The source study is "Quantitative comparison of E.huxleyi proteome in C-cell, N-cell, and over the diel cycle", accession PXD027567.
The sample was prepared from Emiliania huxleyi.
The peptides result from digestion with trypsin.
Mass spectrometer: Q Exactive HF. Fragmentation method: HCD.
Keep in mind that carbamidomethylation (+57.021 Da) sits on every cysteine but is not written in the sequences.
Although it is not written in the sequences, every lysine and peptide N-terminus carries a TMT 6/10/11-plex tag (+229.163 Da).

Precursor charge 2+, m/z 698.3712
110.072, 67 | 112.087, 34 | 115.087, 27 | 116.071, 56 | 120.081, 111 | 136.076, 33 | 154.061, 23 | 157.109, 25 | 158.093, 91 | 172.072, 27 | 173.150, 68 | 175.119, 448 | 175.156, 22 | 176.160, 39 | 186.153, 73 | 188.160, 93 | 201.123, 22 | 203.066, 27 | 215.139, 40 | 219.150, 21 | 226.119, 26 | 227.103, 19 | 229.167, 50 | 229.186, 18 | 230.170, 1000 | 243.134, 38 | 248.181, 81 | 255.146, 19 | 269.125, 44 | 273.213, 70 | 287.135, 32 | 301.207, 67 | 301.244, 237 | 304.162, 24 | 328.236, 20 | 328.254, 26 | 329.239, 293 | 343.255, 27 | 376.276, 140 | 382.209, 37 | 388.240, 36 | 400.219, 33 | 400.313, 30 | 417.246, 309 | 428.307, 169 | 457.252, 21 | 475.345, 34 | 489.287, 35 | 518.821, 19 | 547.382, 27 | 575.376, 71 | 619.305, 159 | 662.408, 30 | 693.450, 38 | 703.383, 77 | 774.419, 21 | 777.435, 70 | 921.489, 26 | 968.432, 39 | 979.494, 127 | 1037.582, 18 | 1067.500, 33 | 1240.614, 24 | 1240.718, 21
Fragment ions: y1 +R 175.119 | y2 +E 304.162 | y3 +L 417.246 | y5 +SD 619.305 | y8 +FSD 968.432 | y9 +V 1067.500 | b1 +V 329.239 | b2 +V 428.307 | b3 +F 575.376 | b4 +S 662.408 | b5 +D 777.435 | b7 +SD 979.494 | y1-H2O 157.109 | y1-NH3 158.093 | y2-NH3 287.135 | y3-NH3 400.219 | a1 301.244 | a2 400.313 | a3 547.382 | int. SD 203.066 | int. LE-CO 215.139 | int. LE 243.134 | Imm-R-NH3 112.087 | Imm-F 120.081 | tag ion 230.170
Candidates: {"VVFSDSDLER": "99%"}
PTMs: only the fixed ones | Mass error: +2.4 ppm | Intensity explained: 69% | Measured neutral mass: 1394.728 Da | Order not shown by the fragments: S6-D7
Probable second peptide in the scan: ASTVDAFVK (2+), giving y1 376.276 | b2 388.240 | y2 475.345 | b3 489.287 | y4 693.450 | b5 703.383 | b6 774.419 | b7 921.489